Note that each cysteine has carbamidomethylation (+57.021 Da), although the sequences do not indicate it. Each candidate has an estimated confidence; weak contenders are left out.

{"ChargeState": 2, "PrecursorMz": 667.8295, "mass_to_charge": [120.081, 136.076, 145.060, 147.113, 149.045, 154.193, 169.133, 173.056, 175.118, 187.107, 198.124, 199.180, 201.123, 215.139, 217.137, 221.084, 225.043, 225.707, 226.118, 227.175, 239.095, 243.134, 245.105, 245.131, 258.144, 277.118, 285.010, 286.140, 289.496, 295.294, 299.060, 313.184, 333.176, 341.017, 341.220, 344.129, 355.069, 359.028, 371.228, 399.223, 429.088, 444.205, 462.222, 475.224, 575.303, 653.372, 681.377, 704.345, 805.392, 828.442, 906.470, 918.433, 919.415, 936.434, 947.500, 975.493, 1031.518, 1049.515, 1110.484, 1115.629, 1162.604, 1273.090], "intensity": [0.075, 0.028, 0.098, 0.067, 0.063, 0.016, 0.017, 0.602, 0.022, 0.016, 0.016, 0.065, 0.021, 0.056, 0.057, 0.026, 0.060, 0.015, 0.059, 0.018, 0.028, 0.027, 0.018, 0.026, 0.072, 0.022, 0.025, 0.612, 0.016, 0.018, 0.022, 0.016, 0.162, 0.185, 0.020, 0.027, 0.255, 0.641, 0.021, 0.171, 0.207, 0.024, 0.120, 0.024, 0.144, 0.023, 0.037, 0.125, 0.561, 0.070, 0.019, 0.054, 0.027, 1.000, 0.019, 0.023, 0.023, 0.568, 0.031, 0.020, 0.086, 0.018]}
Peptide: [Carbamyl]-EIIMTELEGEK (prob. 90%)
Calculated monoisotopic mass: 1333.6435 Da
Explained intensity: 68%
Backbone bonds with an ion: 9 of 10
Protein match: Endoplasmic reticulum resident protein 44 isoform X2 (LOC113504396, A0A7E5WP10)
Location: 384-394
Protein's organism: Trichoplusia ni
Neutral mass: 1333.644 Da
Order taken from the database: G9-E10
Annotated peaks: 147.113 (y1), 333.176 (y3), 462.222 (y4), 575.303 (y5), 704.345 (y6), 805.392 (y7), 936.434 (y8), 1049.515 (y9), 1162.604 (y10), 173.056 (b1), 286.140 (b2), 399.223 (b3), 444.205 (y4-H2O), 919.415 (y8-NH3), 145.060 (a1), 258.144 (a2), 371.228 (a3), 199.180 (int. II-CO), 215.139 (int. EL-CO), 217.137 (int. IM-CO), 227.175 (int. II), 243.134 (int. EL), 245.131 (int. IM), 475.224 (int. IMTE)

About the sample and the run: The study's record names Spodoptera frugiperda and Trichoplusia ni. enzyme=trypsin. The software merged each recognised isotope cluster into one peak at charge 1.